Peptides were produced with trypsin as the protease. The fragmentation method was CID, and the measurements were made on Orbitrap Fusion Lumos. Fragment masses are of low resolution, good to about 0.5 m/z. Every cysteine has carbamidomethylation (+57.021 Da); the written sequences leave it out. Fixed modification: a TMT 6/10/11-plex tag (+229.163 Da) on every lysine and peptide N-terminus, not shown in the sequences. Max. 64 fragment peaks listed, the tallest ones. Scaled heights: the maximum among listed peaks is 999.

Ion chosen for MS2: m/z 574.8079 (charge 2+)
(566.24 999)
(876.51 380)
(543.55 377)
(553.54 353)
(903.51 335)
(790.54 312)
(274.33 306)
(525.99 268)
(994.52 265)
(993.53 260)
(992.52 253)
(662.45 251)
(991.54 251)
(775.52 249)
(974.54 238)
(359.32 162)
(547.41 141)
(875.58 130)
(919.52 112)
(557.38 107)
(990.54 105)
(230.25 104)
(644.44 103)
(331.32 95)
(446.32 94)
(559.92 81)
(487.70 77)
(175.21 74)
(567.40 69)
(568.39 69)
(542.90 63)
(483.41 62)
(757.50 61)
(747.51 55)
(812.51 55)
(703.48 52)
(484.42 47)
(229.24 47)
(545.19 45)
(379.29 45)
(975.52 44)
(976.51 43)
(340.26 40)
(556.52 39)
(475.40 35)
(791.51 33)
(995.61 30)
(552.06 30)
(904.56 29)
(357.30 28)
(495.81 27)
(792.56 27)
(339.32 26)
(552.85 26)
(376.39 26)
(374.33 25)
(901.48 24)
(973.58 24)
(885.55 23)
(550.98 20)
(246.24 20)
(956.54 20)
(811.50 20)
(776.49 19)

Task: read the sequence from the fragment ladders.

Precursor: m/z 574.8079; charge: 2+; neutral mass: 1147.601 Da.

y series, C-terminal end first, starting from the mass of water plus a proton (19.018):
y1 175.21: +156.19 = R
y2 246.24: +71.03 = A
y3 374.33: +128.09 = Q
y? 703.48: +329.15 = residues left unassigned
y? 790.54: +87.06 = S
Gap from the last y ion to MH+: 358.07 = E with the terminal +229.16

b ions in order from the N-terminus, measured from a proton (1.007):
b1 359.32: +358.31 = E with the terminal +229.16
b2 446.32: +87.00 = S
b4 662.45: +216.13 = perhaps D + T, or E + S (order unknown)
b5 775.52: +113.07 = L/I
b6 903.51: +127.99 = Q
b7 974.54: +71.03 = A
End of the b ladder to MH+ - H2O: 156.06 = R

From these steps alone: ES<216.13>LQAR. L is written for L/I.

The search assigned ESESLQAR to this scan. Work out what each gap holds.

ES weighs 216.075, for the gap of 216.13.
Total: 1147.604 Da calculated, 1147.601 Da from the precursor.

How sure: 99%
Peak identities:
175.21	y1
229.24	y2-NH3
246.24	y2
331.32	a1
357.30	y3-NH3
359.32	b1
374.33	y3
446.32	b2
547.41	a3
557.38	b3-H2O or y5-NH3
566.24	precursor-H2O 2+
644.44	b4-H2O
662.45	b4
703.48	y6
747.51	a5
757.50	b5-H2O
775.52	b5
776.49	b5 M+1
790.54	y7
791.51	y7 M+1
875.58	a6
885.55	b6-H2O
903.51	b6
904.56	b6 M+1
956.54	b7-H2O
974.54	b7
975.52	b7 M+1